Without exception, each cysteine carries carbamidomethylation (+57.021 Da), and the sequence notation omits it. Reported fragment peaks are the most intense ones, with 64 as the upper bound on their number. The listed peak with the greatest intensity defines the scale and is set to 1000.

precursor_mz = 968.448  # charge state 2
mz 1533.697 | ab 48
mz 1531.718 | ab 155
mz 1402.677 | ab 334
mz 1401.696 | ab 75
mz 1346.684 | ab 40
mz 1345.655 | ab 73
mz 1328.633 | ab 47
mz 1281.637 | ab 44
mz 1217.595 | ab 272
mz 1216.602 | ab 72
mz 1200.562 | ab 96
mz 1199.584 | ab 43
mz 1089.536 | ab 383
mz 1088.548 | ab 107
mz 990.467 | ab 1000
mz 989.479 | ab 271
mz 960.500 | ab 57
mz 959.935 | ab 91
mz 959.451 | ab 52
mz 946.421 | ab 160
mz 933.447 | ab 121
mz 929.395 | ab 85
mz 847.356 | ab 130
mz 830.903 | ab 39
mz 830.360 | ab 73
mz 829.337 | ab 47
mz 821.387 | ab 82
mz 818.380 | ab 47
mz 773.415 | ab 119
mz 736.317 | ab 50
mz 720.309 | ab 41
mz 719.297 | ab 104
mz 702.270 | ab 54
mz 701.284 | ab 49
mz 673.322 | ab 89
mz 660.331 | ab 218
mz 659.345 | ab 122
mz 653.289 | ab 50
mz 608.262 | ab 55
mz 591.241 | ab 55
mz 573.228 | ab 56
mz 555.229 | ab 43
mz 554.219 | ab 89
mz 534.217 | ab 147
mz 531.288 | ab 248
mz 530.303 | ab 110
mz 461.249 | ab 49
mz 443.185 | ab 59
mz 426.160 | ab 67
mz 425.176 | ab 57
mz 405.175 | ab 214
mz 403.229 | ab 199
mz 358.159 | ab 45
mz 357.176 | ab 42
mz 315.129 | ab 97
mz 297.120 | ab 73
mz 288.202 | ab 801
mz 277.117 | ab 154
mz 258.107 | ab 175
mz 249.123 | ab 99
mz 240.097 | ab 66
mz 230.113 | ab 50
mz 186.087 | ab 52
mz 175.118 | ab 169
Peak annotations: 175.118 [y(1)], 186.087 [int(GQ)], 230.113 [int(EQ-CO)], 240.097 [int(EQ-H2O)], 249.123 [a(2)], 258.107 [int(EQ)], 277.117 [b(2)], 288.202 [y(2)], 297.120 [int(QEG-H2O)], 315.129 [int(QEG)], 357.176 [int(GAN[+0.9840]L)], 403.229 [y(3)], 405.175 [b(3)], 443.185 [int(QEGQ)], 531.288 [y(5)], 534.217 [b(4)], 573.228 [b(5)-H2O], 591.241 [b(5)], 660.331 [y(6)], 673.322 [y(12)^2+], 701.284 [b(6)-H2O], 702.270 [b(6)-NH3], 719.297 [b(6)], 773.415 [y(7)], 821.387 [y(15)-H2O^2+], 829.337 [b(7)-H2O], 847.356 [b(7)], 929.395 [b(8)-NH3], 933.447 [y(8)], 946.421 [b(8)], 959.451 [parent-H2O^2+], 959.935 [parent-NH3^2+], 990.467 [y(9)], 1089.536 [y(10)], 1199.584 [y(11)-H2O], 1200.562 [y(11)-NH3], 1217.595 [y(11)], 1328.633 [y(12)-NH3], 1345.655 [y(12)], 1402.677 [y(13)], 1531.718 [y(14)]
Rank 1: FEQEGQQVGCIEGAN[+0.9840]LR
ID confidence: 0.99
Mods: deamidation on N15
Chemical formula: C80H126N24O30S
Bond coverage: 14 of 16
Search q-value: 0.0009
Order taken from the database: F1-E2, G13-A14

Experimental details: The digesting enzyme was trypsin. Instrument: Q Exactive, HCD.